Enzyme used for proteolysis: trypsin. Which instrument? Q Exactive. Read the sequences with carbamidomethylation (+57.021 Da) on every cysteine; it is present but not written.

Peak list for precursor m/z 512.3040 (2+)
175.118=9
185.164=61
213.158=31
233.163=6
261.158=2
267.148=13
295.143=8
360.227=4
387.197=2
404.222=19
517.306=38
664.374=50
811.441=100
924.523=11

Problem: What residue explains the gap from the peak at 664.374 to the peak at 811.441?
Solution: The observed gap, 147.067, agrees with the residue mass of phenylalanine (F), 147.068.

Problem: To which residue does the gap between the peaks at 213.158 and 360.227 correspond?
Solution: Observed 147.069, residue mass 147.068, matched to phenylalanine (F).

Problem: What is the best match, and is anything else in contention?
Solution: VLFFLTQR (0.99)

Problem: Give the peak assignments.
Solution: y(1) 175.118 | a(2) 185.164 | b(2) 213.158 | internal LF-28 233.163 | internal LF 261.158 | internal FF-28 267.148 | internal FF 295.143 | b(3) 360.227 | y(3)-17 387.197 | y(3) 404.222 | y(4) 517.306 | y(5) 664.374 | y(6) 811.441 | y(7) 924.523

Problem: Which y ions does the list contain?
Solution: y1, y3, y4, y5, y6 and y7.

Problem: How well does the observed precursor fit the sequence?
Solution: Expected m/z 512.3029; deviation +2.1 ppm.

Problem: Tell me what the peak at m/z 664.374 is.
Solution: The peak at m/z 664.374 is y(5): the last 5 residues (FLTQR), charge 1+.